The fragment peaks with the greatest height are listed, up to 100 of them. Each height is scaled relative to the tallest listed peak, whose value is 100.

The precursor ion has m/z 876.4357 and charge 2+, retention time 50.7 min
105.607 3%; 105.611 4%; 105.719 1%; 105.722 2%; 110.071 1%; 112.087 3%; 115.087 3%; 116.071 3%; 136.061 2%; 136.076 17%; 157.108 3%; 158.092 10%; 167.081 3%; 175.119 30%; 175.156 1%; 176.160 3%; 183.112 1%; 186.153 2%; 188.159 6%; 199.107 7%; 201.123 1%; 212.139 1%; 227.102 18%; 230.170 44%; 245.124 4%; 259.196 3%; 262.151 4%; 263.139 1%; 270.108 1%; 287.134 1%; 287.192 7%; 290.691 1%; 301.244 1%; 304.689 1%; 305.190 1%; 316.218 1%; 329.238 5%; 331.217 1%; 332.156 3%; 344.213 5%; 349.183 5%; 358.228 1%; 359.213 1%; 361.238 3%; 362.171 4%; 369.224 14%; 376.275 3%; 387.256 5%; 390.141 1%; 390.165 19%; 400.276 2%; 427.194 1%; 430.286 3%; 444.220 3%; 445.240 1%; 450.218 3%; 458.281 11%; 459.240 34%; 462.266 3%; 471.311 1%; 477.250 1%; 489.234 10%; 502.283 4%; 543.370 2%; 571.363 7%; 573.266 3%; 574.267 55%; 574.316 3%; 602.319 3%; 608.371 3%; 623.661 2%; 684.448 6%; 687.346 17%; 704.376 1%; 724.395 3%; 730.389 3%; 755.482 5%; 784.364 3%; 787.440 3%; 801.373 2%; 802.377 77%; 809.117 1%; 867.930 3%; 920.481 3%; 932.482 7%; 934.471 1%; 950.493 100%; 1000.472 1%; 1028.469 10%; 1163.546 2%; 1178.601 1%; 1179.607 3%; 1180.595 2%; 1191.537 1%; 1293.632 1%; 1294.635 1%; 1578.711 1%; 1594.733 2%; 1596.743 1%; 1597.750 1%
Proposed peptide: not identified
Precursor neutral mass: 1750.857 Da

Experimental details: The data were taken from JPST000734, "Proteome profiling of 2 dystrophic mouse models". The sample under study is from Mus musculus. The sample: strain: C57BL/6 background; material: tibialis anterior muscle; health: mixed: healthy and Duchenne muscular dystrophy models; time: 16 weeks of age; multiplexed genotypes: wild type, mdx, mdx52 (3 mice each); fraction: IEF fraction 06. Proteolytic enzyme: trypsin. For these measurements the instrument was Q Exactive and fragmentation was done by HCD.